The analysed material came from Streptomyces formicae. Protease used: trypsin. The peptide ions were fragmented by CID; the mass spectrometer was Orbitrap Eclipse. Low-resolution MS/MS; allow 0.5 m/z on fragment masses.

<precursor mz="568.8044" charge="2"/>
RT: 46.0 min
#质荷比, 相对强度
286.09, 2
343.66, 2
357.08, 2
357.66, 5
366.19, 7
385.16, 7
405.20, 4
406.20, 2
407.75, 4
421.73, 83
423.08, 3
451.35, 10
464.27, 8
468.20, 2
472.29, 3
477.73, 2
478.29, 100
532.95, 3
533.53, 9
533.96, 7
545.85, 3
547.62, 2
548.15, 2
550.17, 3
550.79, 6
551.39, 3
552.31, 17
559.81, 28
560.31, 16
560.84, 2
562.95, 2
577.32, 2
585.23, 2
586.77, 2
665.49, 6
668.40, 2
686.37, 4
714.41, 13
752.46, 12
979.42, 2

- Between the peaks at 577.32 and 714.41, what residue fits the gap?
  Observed difference: 137.09. Matching residue: histidine (H). Residue mass: 137.06.

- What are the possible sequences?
  [TMTpro]-SAGGHQLY [probable, 95%]

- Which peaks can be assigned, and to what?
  {"y3": 423.08, "b4": 577.32, "b5": 714.41, "b6 2+": 421.73, "b7 2+": 478.29, "y3-H2O": 405.20, "a5": 686.37, "parent-H2O 2+": 559.81}